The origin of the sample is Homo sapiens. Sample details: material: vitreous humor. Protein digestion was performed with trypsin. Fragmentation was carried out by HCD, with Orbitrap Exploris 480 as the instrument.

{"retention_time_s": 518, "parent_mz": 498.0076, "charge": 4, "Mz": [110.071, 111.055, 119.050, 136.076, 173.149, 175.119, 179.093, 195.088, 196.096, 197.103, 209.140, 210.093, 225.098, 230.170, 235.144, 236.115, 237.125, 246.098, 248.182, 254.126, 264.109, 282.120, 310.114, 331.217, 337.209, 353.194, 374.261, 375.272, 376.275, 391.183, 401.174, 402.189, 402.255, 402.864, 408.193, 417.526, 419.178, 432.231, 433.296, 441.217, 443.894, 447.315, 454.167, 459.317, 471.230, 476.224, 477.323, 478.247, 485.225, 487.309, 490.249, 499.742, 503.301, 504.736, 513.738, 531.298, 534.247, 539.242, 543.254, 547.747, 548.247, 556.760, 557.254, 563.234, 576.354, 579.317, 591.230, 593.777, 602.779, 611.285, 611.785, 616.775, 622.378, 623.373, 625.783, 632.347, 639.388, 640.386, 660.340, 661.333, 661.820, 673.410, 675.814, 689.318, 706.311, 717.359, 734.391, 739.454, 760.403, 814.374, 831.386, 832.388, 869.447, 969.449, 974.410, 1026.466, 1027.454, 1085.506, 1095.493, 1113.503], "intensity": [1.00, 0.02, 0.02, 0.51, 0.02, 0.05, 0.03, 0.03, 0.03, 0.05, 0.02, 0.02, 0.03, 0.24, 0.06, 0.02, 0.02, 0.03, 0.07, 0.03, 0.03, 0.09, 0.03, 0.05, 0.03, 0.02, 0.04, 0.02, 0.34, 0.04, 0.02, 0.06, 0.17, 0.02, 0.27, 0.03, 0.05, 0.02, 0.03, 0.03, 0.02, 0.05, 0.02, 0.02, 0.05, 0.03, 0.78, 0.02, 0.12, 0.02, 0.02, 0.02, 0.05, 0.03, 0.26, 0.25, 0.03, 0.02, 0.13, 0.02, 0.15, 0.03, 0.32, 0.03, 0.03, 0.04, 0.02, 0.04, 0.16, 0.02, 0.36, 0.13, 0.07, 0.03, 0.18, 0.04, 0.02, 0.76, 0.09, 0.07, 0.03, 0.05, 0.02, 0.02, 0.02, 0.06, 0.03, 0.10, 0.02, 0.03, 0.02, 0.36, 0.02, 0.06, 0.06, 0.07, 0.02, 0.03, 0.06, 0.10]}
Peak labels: 110.071 is Imm-H | 477.323 is y2 | 640.386 is y3 | 136.076 is Imm-Y | 832.388 is b6 | 376.275 is y1 | 557.254 is b9^2 | 513.738 is b8^2 | 531.298 is b3 | 230.170 is intact tag | 625.783 is b10^2 | 402.255 is b2 | 548.247 is b9-H2O^2 | 616.775 is b10-H2O^2 | 485.225 is b7^2 | 739.454 is y4 | 1113.503 is b9 | 660.340 is b4 | 282.120 is int HGS | 622.378 is y3-H2O | 1026.466 is b8 | 1095.493 is b9-H2O | 969.449 is b7 | 717.359 is b5 | 331.217 is b1 | 503.301 is a3 | 419.178 is int HGSH | 197.103 is int SH-CO | 579.317 is y8^2 | 632.347 is a4 | 374.261 is a2 | 310.114 is int GDH | 195.088 is int HG | 417.526 is b10^3 | 476.224 is b7-H2O^2 | 264.109 is int HGS-H2O | 504.736 is b8-H2O^2 | 225.098 is int SH | 1085.506 is a9 | 814.374 is b6-H2O | 459.317 is y2-H2O | 443.894 is y10^3
Best hit: [TMT6plex]-TAQ[Deamidated]EGDHGSHVYTK[TMT6plex], near certain
Calculated monoisotopic mass: 1988.0005 Da | Intensity explained: 73% | Bond coverage: 13 of 13 | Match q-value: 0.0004 | Source protein: Alpha-2-macroglobulin (A2M, P01023) | Organism: Homo sapiens | Neutral mass: 1988.001 Da | Order not fixed by the main ion series: none